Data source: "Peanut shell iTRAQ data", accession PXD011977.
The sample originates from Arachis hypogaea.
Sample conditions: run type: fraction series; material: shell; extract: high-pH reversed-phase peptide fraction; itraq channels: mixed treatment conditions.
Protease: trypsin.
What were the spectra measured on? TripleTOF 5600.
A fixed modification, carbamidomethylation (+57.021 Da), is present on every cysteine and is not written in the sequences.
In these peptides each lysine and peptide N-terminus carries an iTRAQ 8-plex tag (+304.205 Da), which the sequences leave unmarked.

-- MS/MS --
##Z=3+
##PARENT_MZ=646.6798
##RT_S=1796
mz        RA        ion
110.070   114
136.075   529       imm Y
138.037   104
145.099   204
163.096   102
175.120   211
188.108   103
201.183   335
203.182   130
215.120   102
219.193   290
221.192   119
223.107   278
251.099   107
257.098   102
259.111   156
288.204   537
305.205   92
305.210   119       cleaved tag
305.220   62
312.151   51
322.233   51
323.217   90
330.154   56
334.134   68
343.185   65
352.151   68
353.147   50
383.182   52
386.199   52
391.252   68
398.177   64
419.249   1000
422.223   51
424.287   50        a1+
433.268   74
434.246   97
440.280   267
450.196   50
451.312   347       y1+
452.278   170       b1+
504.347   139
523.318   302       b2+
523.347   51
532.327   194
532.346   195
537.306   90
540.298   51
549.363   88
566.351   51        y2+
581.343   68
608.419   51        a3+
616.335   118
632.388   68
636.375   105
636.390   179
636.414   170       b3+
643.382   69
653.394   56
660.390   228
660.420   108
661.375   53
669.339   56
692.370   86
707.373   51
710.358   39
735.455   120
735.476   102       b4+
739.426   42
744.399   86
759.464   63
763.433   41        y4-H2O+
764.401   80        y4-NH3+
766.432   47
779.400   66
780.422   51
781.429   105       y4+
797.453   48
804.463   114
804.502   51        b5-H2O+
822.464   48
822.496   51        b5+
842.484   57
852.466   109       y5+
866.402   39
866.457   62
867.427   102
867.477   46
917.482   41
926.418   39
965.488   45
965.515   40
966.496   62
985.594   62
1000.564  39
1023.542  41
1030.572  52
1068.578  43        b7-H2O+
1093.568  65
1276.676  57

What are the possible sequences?
FALVSYTAQSDK 0.99

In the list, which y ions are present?
y1, y2, y4 and y5.